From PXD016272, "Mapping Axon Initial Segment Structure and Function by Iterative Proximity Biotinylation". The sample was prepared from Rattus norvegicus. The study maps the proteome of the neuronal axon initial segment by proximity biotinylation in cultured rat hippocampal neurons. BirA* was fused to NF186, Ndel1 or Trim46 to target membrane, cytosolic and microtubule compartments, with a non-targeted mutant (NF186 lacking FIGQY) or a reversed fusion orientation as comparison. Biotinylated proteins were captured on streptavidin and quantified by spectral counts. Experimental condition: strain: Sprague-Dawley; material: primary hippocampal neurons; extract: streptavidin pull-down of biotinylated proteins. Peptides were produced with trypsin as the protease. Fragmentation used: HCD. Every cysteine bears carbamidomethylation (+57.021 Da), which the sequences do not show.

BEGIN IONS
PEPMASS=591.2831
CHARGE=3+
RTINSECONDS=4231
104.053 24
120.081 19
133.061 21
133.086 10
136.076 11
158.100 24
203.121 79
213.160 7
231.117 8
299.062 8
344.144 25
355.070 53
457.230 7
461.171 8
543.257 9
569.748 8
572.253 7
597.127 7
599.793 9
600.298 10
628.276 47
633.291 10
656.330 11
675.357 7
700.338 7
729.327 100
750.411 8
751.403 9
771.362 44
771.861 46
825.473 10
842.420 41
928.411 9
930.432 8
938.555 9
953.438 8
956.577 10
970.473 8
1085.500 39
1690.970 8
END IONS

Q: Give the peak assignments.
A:
y6	628.28
y7 +T	729.33
y8 +I	842.42
y9 +Q	970.47
y10 +D	1085.50
y10++	543.26
y11++ +L	599.79
y12++ +L	656.33
y14++ +DD	771.36
b2 +MV	231.12
b4 +DD	461.17
b8	930.43
y9-NH3	953.44
a2	203.12
int DDL	344.14
int DDLL	457.23
immonium M	104.05
y11++ iso1	600.30
y14++ iso1	771.86

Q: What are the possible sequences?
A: MVDDLLDQITGGDHSR - very strong

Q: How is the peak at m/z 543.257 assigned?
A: The peak at m/z 543.257 is assigned to y10++, which represents the last 10 residues (DQITGGDHSR), charge 2+.

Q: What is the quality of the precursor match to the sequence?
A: The error is +3.8 ppm relative to the theoretical m/z of 591.2808.

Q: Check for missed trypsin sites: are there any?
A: Zero.

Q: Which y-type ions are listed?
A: y6, y7, y8, y9, y10, y11, y12 and y14.